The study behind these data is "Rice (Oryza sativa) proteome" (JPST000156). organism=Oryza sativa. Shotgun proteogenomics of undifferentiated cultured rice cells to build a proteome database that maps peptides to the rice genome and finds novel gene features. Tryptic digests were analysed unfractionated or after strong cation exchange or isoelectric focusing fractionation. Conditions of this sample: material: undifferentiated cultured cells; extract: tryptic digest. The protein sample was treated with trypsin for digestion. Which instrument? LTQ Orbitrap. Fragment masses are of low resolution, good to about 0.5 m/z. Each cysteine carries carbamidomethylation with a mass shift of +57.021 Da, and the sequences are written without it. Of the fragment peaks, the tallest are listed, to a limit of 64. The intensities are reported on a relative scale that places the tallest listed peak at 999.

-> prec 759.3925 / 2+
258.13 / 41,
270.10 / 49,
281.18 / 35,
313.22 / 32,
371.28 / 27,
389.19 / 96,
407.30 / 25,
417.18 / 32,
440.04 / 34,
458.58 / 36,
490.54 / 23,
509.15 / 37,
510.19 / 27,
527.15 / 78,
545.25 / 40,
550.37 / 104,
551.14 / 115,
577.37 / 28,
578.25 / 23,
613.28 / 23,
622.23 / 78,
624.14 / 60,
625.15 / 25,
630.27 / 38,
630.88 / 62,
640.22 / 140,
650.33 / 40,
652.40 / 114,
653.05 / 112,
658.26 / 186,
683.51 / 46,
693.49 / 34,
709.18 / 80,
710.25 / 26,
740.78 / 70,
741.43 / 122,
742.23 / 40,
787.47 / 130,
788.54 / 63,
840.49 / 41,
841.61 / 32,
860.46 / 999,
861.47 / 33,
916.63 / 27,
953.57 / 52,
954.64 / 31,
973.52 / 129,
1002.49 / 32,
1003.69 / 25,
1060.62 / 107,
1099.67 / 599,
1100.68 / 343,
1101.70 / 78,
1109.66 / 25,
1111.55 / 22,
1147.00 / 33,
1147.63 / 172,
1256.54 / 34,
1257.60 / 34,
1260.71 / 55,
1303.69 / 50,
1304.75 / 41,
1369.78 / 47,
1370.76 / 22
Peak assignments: 650.33 -> y5; 860.46 -> y7; 973.52 -> y8; 1060.62 -> y9; 1147.63 -> y10; 1260.71 -> y11; 630.88 -> y11(2+); 258.13 -> b2; 371.28 -> b3; 545.25 -> b5; 658.26 -> b6; 840.49 -> a8; 861.47 -> y7 iso1
Suggested sequence: WAISSLPLCDSIR, probability 99%
Mods: only the fixed ones
Elemental formula: C67H108N18O20S
Error: -0.2 ppm
Residues the ladder does not order: W1-A2, P7-L8, C9-R13